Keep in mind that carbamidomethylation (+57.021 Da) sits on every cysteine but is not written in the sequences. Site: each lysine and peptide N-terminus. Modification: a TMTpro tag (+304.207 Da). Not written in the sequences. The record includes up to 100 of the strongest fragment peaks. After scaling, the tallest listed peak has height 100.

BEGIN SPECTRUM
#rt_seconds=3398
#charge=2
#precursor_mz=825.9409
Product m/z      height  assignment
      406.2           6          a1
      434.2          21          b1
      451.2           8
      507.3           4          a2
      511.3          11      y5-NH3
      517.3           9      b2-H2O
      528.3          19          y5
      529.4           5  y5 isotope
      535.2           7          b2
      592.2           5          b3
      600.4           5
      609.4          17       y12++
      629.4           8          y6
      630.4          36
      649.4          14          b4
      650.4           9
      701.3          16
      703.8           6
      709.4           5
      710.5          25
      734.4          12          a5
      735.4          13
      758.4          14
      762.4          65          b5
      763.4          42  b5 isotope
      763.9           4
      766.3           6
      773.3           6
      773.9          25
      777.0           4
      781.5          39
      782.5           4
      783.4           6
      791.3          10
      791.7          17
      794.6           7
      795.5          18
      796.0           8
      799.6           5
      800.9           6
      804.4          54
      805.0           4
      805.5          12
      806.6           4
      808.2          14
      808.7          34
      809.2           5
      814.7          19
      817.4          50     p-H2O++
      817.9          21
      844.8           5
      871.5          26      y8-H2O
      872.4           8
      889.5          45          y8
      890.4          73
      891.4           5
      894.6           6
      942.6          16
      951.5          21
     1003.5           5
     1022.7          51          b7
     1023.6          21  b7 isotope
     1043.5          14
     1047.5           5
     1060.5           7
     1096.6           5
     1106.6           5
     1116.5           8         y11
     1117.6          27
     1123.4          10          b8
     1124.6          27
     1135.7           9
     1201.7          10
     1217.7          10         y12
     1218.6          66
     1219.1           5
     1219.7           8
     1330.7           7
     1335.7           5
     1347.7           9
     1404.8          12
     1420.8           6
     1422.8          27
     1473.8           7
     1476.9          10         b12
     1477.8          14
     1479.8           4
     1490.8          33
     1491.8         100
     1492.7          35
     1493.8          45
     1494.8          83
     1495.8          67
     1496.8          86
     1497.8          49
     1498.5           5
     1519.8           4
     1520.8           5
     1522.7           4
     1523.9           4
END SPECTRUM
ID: ETGGLPYTPNAAR
Chance of being right: 0.99
PTMs: only the fixed ones; Elemental formula: C66[13C]7H116N18[15N]2O23; Monoisotopic mass: 1649.8698 Da; Intensity explained: 25%; Measured neutral mass: 1649.867 Da

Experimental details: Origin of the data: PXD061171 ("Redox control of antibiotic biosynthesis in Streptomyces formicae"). Organism of origin: Streptomyces formicae. Recorded for this sample: material: whole-cell biomass; medium: SFM agar; time: 5 days growth. Proteins were digested with trypsin. Instrument: Orbitrap Eclipse; fragmentation: CID. Fragment masses are of low resolution, good to about 0.5 m/z.